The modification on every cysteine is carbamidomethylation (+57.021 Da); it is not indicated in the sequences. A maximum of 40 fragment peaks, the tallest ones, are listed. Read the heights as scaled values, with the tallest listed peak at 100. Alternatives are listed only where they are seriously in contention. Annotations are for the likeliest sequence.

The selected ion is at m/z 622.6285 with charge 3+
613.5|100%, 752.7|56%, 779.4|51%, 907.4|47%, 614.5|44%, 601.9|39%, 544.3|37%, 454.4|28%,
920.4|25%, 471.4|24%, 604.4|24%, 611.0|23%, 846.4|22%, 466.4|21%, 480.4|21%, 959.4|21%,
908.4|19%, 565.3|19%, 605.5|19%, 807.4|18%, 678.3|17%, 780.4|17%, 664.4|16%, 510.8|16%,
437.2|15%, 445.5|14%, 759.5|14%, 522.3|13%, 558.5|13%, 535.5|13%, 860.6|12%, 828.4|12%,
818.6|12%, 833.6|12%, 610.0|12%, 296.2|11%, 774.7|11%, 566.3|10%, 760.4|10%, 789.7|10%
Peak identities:
454.4 y8^2+
471.4 b9-18^2+
480.4 b9^2+
510.8 y9^2+
535.5 b10-18^2+
544.3 b10^2+
565.3 y5
601.9 b11^2+
664.4 y6
759.5 b14^2+ or b7
779.4 y7
780.4 y7 iso1
818.6 y15^2+
828.4 b8-18
846.4 b8
860.6 b16^2+
907.4 y8
908.4 y8 iso1
959.4 b9
Proposed peptides:
  MVERGDASIQDVDTAMK	0.99
Formula: C75H128N22O29S2
Explained intensity: 48%
Backbone bonds with an ion: 7 of 16
Precursor neutral mass: 1864.864 Da
Stretches of unproven order: M1-V2, E3-S8, D13-M16

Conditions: Species of origin: Magallana gigas. Experimental condition: material: gill mitochondria; extract: phosphoprotein-enriched mitochondrial proteins. Digestion of the proteins employed trypsin. Fragments were measured at unit resolution, so match them within 0.5 m/z.